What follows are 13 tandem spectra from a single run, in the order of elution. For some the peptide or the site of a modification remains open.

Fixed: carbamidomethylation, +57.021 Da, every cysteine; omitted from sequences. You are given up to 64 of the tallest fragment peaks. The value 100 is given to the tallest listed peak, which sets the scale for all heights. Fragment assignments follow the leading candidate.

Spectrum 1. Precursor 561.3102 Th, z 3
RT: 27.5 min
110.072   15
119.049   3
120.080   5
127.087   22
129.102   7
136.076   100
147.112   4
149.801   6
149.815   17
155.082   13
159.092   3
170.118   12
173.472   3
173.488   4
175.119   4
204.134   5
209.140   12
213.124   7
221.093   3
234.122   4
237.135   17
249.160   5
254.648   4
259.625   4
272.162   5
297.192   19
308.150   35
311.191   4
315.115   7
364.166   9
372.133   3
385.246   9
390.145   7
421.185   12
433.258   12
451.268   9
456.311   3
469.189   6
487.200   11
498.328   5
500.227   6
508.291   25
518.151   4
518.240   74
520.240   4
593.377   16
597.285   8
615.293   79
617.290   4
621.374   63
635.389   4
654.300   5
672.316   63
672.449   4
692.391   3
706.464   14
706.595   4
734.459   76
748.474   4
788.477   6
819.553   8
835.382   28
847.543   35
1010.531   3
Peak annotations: 110.072 [H immonium], 127.087 [internal-GP-28], 129.102 [y1-18], 136.076 [Y immonium], 147.112 [y1], 155.082 [internal-GP], 204.134 [y2], 209.140 [a2], 221.093 [internal-YG], 237.135 [b2], 254.648 [b4^2], 259.625 [y5^2], 272.162 [internal-K[+86.0368]G], 308.150 [y6^2], 311.191 [b5^2], 315.115 [internal-PGC], 364.166 [y3], 372.133 [internal-PGCG], 385.246 [internal-K[+86.0368]GI], 421.185 [y4], 433.258 [b3-18], 451.268 [b3], 469.189 [internal-PPGCG], 498.328 [internal-K[+86.0368]GIL], 508.291 [b4], 518.240 [y5], 593.377 [a5], 615.293 [y6], 621.374 [b5], 672.316 [y7], 706.464 [a6], 734.459 [b6], 819.553 [a7], 835.382 [y8], 847.543 [b7]
Peptide call: HVK[+86.0368]GILLYGPPGCGK
Estimated confidence: fairly confident, 90%

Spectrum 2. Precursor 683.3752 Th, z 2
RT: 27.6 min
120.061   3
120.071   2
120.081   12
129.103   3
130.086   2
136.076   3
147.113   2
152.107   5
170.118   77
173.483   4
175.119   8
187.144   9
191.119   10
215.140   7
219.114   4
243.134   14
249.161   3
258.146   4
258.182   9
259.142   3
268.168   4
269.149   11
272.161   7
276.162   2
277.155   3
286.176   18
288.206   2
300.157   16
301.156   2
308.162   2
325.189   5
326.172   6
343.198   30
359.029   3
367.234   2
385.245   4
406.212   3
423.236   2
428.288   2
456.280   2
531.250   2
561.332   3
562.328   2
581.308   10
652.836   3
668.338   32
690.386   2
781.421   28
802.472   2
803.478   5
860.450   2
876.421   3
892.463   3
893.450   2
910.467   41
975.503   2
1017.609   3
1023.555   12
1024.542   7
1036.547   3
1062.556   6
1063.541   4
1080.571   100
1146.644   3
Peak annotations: 120.081 [F immonium], 175.119 [y1], 215.140 [internal-LE-28], 243.134 [internal-LE], 258.146 [internal-ISG], 258.182 [a2], 259.142 [y2-17], 268.168 [b2-18], 269.149 [b2-17], 272.161 [internal-K[+86.0368]G], 286.176 [b2], 300.157 [internal-GLE], 325.189 [b3-18], 326.172 [b3-17], 343.198 [b3], 385.245 [internal-K[+86.0368]GL], 406.212 [y3-17], 423.236 [y3], 428.288 [a4], 456.280 [b4], 581.308 [y5], 668.338 [y6], 781.421 [y7], 892.463 [y8-18], 910.467 [y8], 1023.555 [y9], 1062.556 [y10-18], 1063.541 [y10-17], 1080.571 [y10]
Peptide call: AK[+86.0368]GLEISGTFTR
Estimated confidence: fairly confident, 90%

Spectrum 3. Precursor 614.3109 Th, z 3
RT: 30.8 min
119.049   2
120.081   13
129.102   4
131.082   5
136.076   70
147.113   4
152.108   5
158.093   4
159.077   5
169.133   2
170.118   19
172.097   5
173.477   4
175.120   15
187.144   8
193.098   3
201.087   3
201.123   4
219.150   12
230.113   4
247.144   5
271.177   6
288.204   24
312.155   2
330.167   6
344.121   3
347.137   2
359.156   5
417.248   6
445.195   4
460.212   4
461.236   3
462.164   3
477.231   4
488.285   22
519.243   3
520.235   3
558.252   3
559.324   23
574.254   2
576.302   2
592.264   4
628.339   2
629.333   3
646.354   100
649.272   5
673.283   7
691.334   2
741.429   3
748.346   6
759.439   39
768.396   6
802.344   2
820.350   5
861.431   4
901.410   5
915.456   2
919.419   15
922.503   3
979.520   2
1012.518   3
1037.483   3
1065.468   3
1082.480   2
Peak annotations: 120.081 [F immonium], 131.082 [internal-SA-28], 136.076 [Y immonium], 158.093 [y1-17], 159.077 [internal-SA], 175.120 [y1], 201.087 [internal-AE], 201.123 [internal-IS], 219.150 [a2], 230.113 [internal-SAA], 247.144 [b2], 271.177 [y2-17], 288.204 [y2], 330.167 [internal-DK[+86.0368]], 344.121 [internal-DGNG], 359.156 [internal-SAAE], 417.248 [y3], 445.195 [internal-DK[+86.0368]D], 460.212 [b8^2], 488.285 [y4], 559.324 [y5], 576.302 [b4], 592.264 [internal-FDK[+86.0368]D], 628.339 [y6-18], 629.333 [y6-17], 646.354 [y6], 691.334 [b5], 741.429 [y7-18], 748.346 [b6], 759.439 [y7], 901.410 [b8-18], 919.419 [b8], 922.503 [y8], 979.520 [y9], 1065.468 [b9-17], 1082.480 [b9]
Peptide call: VFDK[+86.0368]DGNGYISAAELR
Estimated confidence: fairly confident, 90%

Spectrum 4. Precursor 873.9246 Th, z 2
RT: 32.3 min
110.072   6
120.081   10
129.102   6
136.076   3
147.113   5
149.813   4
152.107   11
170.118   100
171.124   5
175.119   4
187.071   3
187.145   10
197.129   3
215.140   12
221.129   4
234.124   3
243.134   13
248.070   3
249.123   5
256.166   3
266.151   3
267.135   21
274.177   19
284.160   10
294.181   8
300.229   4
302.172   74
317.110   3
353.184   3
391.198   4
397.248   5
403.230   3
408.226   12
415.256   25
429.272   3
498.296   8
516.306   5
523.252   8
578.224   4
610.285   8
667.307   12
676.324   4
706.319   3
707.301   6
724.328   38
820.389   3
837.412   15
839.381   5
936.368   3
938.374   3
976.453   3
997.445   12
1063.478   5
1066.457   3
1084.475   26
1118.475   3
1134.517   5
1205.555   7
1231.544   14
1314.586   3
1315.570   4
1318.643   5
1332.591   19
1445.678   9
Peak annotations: 120.081 [F immonium], 129.102 [y1-18], 147.113 [y1], 187.145 [internal-LT-28], 197.129 [internal-LT-18], 215.140 [internal-LT], 221.129 [internal-TF-28], 248.070 [internal-SC], 249.123 [internal-TF], 274.177 [a2], 284.160 [b2-18], 294.181 [y2], 302.172 [b2], 317.110 [internal-SDN], 391.198 [y3-17], 397.248 [b3-18], 408.226 [y3], 415.256 [b3], 429.272 [internal-K[+86.0368]LT], 498.296 [b4-18], 516.306 [b4], 523.252 [y4], 610.285 [y5], 667.307 [y6], 706.319 [y7-18], 707.301 [y7-17], 724.328 [y7], 820.389 [y8-17], 837.412 [y8], 997.445 [y9], 1066.457 [y10-18], 1084.475 [y10], 1231.544 [y11], 1314.586 [y12-18], 1315.570 [y12-17], 1332.591 [y12], 1445.678 [y13]
Peptide call: SK[+86.0368]LTFSCLGGSDNFK
Estimated confidence: fairly confident, 90%

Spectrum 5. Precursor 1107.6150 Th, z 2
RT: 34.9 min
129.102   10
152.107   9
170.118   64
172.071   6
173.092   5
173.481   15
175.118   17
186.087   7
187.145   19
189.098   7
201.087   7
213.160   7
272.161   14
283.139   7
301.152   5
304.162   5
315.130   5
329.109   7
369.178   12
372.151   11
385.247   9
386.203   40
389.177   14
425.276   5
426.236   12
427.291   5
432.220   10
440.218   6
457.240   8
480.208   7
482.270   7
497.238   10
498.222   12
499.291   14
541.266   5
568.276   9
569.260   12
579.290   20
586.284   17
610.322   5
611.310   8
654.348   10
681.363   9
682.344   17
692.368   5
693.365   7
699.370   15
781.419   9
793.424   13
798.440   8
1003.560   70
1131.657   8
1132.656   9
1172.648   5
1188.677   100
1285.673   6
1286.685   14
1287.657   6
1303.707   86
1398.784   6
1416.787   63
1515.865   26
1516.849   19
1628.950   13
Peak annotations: 172.071 [internal-NG], 173.092 [a2], 175.118 [y1], 201.087 [b2], 213.160 [internal-LV], 272.161 [internal-GK[+86.0368]], 301.152 [internal-N[+0.9840]GK], 304.162 [y2], 315.130 [b3], 372.151 [b4], 385.247 [internal-GK[+86.0368]L], 386.203 [internal-NGK[+86.0368]], 425.276 [internal-PITI], 427.291 [internal-K[+86.0368]LV], 432.220 [y3], 499.291 [internal-NGK[+86.0368]L], 568.276 [b5-18], 569.260 [b5-17], 579.290 [y4], 586.284 [b5], 681.363 [b6-18], 682.344 [b6-17], 692.368 [y5], 699.370 [b6], 781.419 [b7-17], 793.424 [y6], 798.440 [b7], 1003.560 [y8], 1131.657 [y9], 1132.656 [y9 iso1], 1188.677 [y10], 1286.685 [y11-17], 1303.707 [y11], 1398.784 [y12-18], 1416.787 [y12], 1515.865 [y13], 1628.950 [y14]
Peptide call: AENGK[+86.0368]LVIN[+0.9840]GKPITIFQER
Estimated confidence: fairly confident, 90%

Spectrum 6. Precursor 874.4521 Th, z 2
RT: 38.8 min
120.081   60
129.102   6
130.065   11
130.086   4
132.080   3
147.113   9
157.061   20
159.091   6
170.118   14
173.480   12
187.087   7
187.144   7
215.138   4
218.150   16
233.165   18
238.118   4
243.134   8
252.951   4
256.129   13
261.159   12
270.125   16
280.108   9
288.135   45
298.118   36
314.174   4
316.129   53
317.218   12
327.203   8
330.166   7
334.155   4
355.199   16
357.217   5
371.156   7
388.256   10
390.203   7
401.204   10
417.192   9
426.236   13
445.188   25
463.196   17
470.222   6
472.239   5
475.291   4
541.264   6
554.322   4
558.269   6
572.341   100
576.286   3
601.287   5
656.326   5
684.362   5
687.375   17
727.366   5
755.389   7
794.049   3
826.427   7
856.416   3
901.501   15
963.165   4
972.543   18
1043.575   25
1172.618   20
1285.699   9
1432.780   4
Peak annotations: 120.081 [F immonium], 129.102 [y1-18], 130.086 [y1-17], 147.113 [y1], 159.091 [W immonium], 215.138 [internal-LE-28], 218.150 [y2], 233.165 [internal-FL-28], 238.118 [internal-PSA-18], 243.134 [internal-LE], 256.129 [internal-PSA], 261.159 [internal-FL], 288.135 [a2], 298.118 [b2-18], 314.174 [internal-LEA], 316.129 [b2], 317.218 [y3], 330.166 [internal-K[+86.0368]D], 334.155 [internal-WF], 355.199 [internal-PSAV], 357.217 [internal-AAK[+86.0368]], 371.156 [internal-DPSA], 388.256 [y4], 390.203 [internal-FLE], 401.204 [internal-AK[+86.0368]D], 426.236 [internal-PSAVA], 445.188 [b3-18], 463.196 [b3], 472.239 [internal-AAK[+86.0368]D], 475.291 [y5], 554.322 [y6-18], 558.269 [b4-18], 572.341 [y6], 576.286 [b4], 687.375 [y7], 901.501 [y8], 972.543 [y9], 1043.575 [y10], 1172.618 [y11], 1285.699 [y12], 1432.780 [y13]
Peptide call: EWFLEAAK[+86.0368]DPSAVAK
Estimated confidence: fairly confident, 90%

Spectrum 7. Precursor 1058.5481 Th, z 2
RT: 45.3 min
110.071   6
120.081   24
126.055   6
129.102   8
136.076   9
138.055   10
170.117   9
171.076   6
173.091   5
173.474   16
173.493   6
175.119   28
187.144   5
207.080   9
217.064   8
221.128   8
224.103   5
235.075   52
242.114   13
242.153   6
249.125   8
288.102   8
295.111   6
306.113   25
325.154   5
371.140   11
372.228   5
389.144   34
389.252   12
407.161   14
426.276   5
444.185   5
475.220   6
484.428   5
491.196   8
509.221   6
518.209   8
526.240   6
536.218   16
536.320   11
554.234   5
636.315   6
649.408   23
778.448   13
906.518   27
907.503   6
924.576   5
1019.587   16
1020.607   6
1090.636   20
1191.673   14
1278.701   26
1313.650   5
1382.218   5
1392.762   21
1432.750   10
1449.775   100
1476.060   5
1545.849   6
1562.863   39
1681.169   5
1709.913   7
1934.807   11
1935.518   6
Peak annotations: 120.081 [F immonium], 171.076 [b2-64], 175.119 [y1], 207.080 [a2], 217.064 [b2-18], 221.128 [internal-TF-28], 235.075 [b2], 242.114 [b3-64], 242.153 [internal-IQ], 249.125 [internal-TF], 288.102 [b3-18], 306.113 [b3], 372.228 [y2-17], 389.144 [b4-18], 389.252 [y2], 407.161 [b4], 536.218 [b5-18], 536.320 [y3], 554.234 [b5], 649.408 [y4], 778.448 [y5], 906.518 [y6], 1019.587 [y7], 1090.636 [y8], 1191.673 [y9], 1278.701 [y10], 1392.762 [y11], 1432.750 [y12-17], 1449.775 [y12], 1545.849 [y13-17], 1562.863 [y13], 1709.913 [y14]
Peptide call: M[+15.9949]SATFIGNSTAIQELFK[+86.0368]R
Estimated confidence: fairly confident, 90%

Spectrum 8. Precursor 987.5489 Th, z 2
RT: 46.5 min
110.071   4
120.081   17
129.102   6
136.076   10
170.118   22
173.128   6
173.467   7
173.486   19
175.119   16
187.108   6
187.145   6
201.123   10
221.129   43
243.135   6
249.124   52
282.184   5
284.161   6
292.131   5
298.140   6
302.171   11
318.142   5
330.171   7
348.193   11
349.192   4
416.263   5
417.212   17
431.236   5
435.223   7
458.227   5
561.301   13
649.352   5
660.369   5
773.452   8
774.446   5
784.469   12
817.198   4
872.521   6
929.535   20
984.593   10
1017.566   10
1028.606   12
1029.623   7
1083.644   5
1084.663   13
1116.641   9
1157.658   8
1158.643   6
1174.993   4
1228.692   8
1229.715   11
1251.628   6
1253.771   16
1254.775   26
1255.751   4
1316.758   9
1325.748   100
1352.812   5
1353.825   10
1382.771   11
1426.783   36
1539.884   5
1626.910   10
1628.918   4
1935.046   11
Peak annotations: 120.081 [F immonium], 173.128 [internal-SI-28], 175.119 [y1], 187.108 [internal-VS], 201.123 [internal-SI], 221.129 [a2], 249.124 [b2], 284.161 [internal-SIT-18], 298.140 [internal-PAE], 302.171 [internal-SIT], 348.193 [b3], 417.212 [b4-18], 435.223 [b4], 561.301 [y4], 649.352 [b6], 660.369 [y5], 773.452 [y6], 872.521 [y7], 929.535 [y8], 1028.606 [y9], 1157.658 [y10], 1228.692 [y11], 1325.748 [y12], 1426.783 [y13], 1539.884 [y14], 1626.910 [y15]
Peptide call: TFVSITPAEVGVLVGK[+86.0368]DR
Estimated confidence: fairly confident, 90%

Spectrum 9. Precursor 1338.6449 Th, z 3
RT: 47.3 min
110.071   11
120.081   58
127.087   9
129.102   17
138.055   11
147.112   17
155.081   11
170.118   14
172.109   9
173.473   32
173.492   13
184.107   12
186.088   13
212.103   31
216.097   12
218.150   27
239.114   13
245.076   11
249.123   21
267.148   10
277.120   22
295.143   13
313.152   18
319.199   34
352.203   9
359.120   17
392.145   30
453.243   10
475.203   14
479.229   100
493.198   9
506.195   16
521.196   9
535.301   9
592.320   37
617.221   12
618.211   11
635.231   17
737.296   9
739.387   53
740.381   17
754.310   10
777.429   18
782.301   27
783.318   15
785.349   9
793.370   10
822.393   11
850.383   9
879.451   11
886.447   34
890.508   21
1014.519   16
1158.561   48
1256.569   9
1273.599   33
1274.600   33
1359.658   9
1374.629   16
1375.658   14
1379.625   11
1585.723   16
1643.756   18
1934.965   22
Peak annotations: 110.071 [H immonium], 120.081 [F immonium], 127.087 [internal-GP-28], 129.102 [y1-18], 147.112 [y1], 155.081 [internal-GP], 184.107 [internal-PN-28], 186.088 [internal-AN], 212.103 [internal-PN], 216.097 [internal-NT], 218.150 [y2], 239.114 [internal-HT], 245.076 [internal-ED], 249.123 [a2], 267.148 [internal-FF-28], 277.120 [b2], 295.143 [internal-FF], 313.152 [internal-PNT], 319.199 [y3], 359.120 [internal-DEN], 392.145 [b3], 453.243 [internal-K[+86.0368]HT], 479.229 [y4], 521.196 [b4], 592.320 [y5], 617.221 [b5-18], 618.211 [b5-17], 635.231 [b5], 739.387 [y6], 754.310 [a6], 782.301 [b6], 793.370 [y14^2], 886.447 [y7], 1014.519 [y8], 1158.561 [y10], 1256.569 [y11-17], 1273.599 [y11], 1274.600 [y11 iso1], 1359.658 [b10], 1374.629 [y12], 1585.723 [y14]
Peptide call: FEDENFILK[+86.0368]HTGPGILSMANAGPNTN[+0.9840]GSQFFICTAK
Estimated confidence: tentative, 40%

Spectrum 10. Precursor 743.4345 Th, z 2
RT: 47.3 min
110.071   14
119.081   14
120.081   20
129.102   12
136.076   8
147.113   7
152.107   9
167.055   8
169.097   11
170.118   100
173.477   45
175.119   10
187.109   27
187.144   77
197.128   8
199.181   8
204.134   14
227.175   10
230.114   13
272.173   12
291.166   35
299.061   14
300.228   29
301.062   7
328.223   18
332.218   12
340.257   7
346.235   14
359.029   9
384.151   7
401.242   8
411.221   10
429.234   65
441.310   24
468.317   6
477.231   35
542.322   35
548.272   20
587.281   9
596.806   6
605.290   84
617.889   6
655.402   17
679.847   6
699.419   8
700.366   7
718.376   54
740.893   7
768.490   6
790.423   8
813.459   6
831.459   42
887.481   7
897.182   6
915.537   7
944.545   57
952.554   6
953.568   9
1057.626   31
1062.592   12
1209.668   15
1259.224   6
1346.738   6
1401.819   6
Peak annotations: 129.102 [y1-18], 147.113 [y1], 187.109 [a2], 199.181 [internal-LL-28], 204.134 [y2], 227.175 [internal-LL], 291.166 [y3], 300.228 [internal-K[+86.0368]L-28], 328.223 [internal-K[+86.0368]L], 401.242 [a3], 411.221 [b3-18], 429.234 [b3], 441.310 [internal-K[+86.0368]LL], 477.231 [y5], 542.322 [b4], 548.272 [y6], 587.281 [y7-18], 605.290 [y7], 655.402 [b5], 700.366 [y8-18], 718.376 [y8], 768.490 [b6], 813.459 [y9-18], 831.459 [y9], 944.545 [y10], 1057.626 [y11]
Peptide call: DVK[+86.0368]LLLLGAGESGK
Estimated confidence: fairly confident, 90%

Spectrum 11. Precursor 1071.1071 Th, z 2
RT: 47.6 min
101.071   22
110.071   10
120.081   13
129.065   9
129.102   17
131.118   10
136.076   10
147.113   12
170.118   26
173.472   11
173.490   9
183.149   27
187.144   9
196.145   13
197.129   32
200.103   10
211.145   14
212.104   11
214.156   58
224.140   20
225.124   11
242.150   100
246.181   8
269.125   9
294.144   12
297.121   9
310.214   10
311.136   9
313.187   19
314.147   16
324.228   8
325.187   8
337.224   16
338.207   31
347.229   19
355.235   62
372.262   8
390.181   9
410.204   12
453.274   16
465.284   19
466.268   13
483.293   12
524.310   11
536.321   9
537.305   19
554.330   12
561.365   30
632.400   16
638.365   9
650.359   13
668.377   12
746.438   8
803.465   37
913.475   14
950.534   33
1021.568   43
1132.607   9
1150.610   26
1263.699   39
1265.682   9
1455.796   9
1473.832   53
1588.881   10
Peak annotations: 101.071 [a1], 120.081 [F immonium], 129.102 [y1-18], 147.113 [y1], 183.149 [internal-PI-28], 200.103 [internal-QA], 211.145 [internal-PI], 212.104 [internal-NP], 214.156 [a2], 224.140 [b2-18], 225.124 [b2-17], 242.150 [b2], 246.181 [y2], 313.187 [internal-LQA], 314.147 [internal-QAN], 324.228 [internal-PIL], 325.187 [internal-NPI], 337.224 [b3-18], 338.207 [b3-17], 347.229 [y3], 355.235 [b3], 390.181 [internal-AFGN], 453.274 [internal-PILE], 465.284 [b4-18], 466.268 [b4-17], 483.293 [b4], 524.310 [internal-PILEA], 536.321 [b5-18], 537.305 [b5-17], 554.330 [b5], 561.365 [y4], 632.400 [y5], 650.359 [b6-18], 668.377 [b6], 746.438 [y6], 803.465 [y7], 950.534 [y8], 1021.568 [y9], 1132.607 [y10-18], 1150.610 [y10], 1263.699 [y11], 1473.832 [y13]
Peptide call: QLLQANPILEAFGNAK[+86.0368]TVK
Estimated confidence: fairly confident, 90%

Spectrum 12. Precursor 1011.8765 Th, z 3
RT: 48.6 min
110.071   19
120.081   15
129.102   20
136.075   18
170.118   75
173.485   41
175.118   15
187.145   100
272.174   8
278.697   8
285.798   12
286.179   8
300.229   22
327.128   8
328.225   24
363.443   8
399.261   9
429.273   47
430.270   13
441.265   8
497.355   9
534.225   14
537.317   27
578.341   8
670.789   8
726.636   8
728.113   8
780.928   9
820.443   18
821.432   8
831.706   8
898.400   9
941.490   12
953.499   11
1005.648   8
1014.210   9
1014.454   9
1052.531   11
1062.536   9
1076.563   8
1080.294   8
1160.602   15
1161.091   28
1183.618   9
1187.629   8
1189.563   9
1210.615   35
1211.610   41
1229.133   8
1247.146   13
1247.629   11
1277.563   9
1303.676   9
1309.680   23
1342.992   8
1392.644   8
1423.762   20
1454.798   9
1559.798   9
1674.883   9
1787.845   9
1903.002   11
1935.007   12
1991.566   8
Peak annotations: 110.071 [H immonium], 136.075 [Y immonium], 175.118 [y1], 187.145 [a2], 399.261 [internal-K[+86.0368]LA], 429.273 [b3], 820.443 [y8], 1052.531 [y10], 1160.602 [y22^2], 1210.615 [y12], 1211.610 [y12 iso1], 1229.133 [b23^2], 1247.629 [b11], 1309.680 [y13], 1559.798 [y15]
Peptide call: TLK[+86.0368]LATPTYGDLNHLVSATMSGVTTSLR
Estimated confidence: tentative, 40%

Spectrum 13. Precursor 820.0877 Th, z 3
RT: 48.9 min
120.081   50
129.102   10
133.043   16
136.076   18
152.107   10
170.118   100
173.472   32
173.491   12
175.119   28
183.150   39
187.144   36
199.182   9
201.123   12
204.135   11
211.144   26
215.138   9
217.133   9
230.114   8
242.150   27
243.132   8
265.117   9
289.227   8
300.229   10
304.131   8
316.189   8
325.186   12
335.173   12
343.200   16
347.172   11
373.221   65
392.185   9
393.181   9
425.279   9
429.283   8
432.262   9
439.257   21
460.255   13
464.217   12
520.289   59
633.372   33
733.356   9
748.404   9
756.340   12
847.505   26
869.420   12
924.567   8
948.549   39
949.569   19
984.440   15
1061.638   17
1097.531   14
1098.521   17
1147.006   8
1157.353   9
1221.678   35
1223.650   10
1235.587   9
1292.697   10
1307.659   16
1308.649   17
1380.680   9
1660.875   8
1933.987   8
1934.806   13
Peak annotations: 120.081 [F immonium], 133.043 [C(cam) immonium], 175.119 [y1], 347.172 [b4], 373.221 [y3], 432.262 [a5], 460.255 [b5], 520.289 [y4], 633.372 [y5], 847.505 [y6], 948.549 [y7], 1061.638 [y8], 1221.678 [y9], 1292.697 [y10]
Peptide call: AAFGLSEAGFNTACLTK[+86.0368]LFPTR
Estimated confidence: fairly confident, 90%

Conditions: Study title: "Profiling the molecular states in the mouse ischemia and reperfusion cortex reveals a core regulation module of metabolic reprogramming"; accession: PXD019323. Sample source (organism): Mus musculus. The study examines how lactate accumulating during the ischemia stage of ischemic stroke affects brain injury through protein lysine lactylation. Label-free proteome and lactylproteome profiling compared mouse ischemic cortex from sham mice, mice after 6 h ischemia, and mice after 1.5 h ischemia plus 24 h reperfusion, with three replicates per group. Digestion: trypsin. These are HCD spectra acquired on Q Exactive Plus.